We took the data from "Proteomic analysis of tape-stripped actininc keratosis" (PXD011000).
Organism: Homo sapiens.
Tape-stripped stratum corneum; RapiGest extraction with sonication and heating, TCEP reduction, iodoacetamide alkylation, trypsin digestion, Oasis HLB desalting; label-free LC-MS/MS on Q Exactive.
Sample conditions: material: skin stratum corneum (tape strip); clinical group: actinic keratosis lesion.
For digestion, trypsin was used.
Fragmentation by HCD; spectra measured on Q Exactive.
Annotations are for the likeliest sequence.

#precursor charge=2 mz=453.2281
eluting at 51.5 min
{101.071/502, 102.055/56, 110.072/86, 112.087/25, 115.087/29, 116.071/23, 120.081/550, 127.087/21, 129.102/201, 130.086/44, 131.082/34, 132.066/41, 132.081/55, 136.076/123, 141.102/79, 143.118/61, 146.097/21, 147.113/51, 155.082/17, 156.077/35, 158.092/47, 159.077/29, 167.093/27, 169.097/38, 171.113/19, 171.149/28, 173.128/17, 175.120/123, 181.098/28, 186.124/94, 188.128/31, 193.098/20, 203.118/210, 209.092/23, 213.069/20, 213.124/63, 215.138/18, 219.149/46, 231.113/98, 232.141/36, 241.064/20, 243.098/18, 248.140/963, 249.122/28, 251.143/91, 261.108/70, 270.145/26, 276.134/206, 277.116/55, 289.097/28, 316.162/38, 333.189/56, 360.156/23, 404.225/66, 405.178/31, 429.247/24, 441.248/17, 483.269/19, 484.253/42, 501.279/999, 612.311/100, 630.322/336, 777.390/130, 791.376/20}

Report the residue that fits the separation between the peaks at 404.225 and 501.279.
Subtraction gives 97.054, which matches the residue mass of proline (P) (97.053).

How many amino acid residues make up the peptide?
Peptide length = 8 residues.

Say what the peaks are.
y1+ (175.12); y2+ (232.14); y3+ (333.19); y4+ (404.23); y5+ (501.28); y5++ (251.14); y6+ (630.32); y7+ (777.39); b2+ (276.13); b3+ (405.18); y1-NH3+ (158.09); y3-NH3+ (316.16); y5-H2O+ (483.27); y5-NH3+ (484.25); y6-H2O+ (612.31); a1+ (101.07); a2+ (248.14); int. TG-CO (131.08); int. PA-CO (141.10); int. TG (159.08); int. PA (169.10); int. PAT (270.15); imm. E (102.06); imm. R-NH3 (112.09); imm. F (120.08)

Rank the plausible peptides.
(cam)-AFEPATGR [highly likely, 85%]; other [less likely, 15%]

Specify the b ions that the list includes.
b2 and b3.

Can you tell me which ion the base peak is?
What appears at m/z 501.279 is y5+, namely the last 5 residues (PATGR), charge 1+.